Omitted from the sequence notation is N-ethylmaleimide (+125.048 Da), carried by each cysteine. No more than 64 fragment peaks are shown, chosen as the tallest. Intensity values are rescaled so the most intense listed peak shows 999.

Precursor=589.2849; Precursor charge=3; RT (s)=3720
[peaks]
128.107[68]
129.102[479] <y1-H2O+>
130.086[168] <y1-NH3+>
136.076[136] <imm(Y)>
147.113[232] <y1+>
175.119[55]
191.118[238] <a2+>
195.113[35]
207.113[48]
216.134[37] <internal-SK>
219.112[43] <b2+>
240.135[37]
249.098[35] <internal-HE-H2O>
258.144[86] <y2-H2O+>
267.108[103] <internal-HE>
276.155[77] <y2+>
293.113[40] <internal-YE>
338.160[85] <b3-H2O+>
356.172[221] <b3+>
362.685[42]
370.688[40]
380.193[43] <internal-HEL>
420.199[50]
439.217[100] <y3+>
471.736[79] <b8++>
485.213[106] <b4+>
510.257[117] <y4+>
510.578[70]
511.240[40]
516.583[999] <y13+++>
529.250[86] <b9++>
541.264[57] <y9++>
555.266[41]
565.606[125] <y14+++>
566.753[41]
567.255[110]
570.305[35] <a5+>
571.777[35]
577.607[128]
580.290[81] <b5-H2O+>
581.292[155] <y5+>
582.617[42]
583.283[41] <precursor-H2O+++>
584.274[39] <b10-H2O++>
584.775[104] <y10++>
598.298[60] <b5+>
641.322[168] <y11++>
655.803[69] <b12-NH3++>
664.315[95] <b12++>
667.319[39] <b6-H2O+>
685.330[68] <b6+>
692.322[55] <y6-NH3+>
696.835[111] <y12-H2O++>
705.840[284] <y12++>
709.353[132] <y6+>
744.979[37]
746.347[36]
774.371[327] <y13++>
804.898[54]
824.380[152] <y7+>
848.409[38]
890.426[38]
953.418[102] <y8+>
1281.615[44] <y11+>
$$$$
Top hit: AFHELSKEDQAAYEK 0.99
Modifications: none; Chemical formula: C78H116N20O27; Calculated monoisotopic mass: 1764.8319 Da; Intensity explained: 84%; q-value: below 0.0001; Precursor neutral mass: 1764.833 Da; Order not fixed by the main ion series: none

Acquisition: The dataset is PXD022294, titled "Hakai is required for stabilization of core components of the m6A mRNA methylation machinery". Organism of origin: Drosophila melanogaster. Recorded for this sample: strain: S2R+; material: cells; genotype: control knockdown (lacZ dsRNA). Proteins were proteolysed with trypsin. Acquisition details: instrument Q Exactive Plus, fragmentation HCD.